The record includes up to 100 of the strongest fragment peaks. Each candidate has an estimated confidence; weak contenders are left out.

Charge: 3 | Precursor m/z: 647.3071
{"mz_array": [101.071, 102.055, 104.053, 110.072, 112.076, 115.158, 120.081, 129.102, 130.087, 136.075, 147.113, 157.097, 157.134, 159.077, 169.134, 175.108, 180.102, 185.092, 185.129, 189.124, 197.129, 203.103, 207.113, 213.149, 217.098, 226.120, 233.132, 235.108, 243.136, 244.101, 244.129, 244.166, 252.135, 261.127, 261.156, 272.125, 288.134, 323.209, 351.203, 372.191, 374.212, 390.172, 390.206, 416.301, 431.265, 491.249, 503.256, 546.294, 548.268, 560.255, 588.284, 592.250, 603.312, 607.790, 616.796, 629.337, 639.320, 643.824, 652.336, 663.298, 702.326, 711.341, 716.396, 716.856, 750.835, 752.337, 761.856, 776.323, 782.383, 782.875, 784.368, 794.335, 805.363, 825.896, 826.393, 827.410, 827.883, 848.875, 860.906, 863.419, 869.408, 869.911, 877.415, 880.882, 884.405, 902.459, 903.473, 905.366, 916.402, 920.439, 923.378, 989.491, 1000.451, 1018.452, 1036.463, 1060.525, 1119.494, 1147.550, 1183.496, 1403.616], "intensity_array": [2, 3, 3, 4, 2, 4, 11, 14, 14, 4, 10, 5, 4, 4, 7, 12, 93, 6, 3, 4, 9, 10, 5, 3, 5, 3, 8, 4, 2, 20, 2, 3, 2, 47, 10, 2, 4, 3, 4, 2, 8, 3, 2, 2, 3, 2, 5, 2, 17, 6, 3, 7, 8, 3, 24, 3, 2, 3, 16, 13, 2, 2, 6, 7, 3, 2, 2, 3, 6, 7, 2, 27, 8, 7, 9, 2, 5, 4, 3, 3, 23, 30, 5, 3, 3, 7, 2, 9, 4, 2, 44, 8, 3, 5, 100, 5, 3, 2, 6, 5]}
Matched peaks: 147.113 (y1 +K), 416.301 (y3 +IR), 652.336 (y10++), 716.856 (y11++ +E), 782.383 (y12++ +M), 825.896 (y13++ +S), 869.408 (y14++ +S), 203.103 (b2 +TT), 129.102 (y1-H2O), 130.087 (y1-NH3), 643.824 (y10-NH3++), 185.092 (b2-H2O), 272.125 (b3-H2O), 175.108 (a2), 102.055 (E immonium), 104.053 (M immonium), 826.393 (y13++ 13C), 869.911 (y14++ 13C)
Top hit: TTSSMEPNEMMREIRK
Match confidence: good, 90%
PTMs: none; Elemental formula: C77H134N24O28S3; Theoretical neutral mass: 1938.8962 Da; Mass error: +1.7 ppm; Matched intensity: 20%; Cleavages seen: 7 of 15; From protein: Serine/threonine-protein kinase MARK2 (Mark2, Q05512); Organism: Mus musculus; Neutral mass: 1938.899 Da

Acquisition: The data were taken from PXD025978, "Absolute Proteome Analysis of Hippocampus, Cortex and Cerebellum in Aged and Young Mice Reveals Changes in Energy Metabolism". The sample material stems from Mus musculus. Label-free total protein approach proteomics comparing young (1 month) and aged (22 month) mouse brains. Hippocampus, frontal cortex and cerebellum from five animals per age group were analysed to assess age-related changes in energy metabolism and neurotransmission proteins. The sample: strain: C57BL/10J; extract: SDS lysate, MED FASP LysC and trypsin digest. Digested with trypsin. Measured on Q Exactive HF (HCD).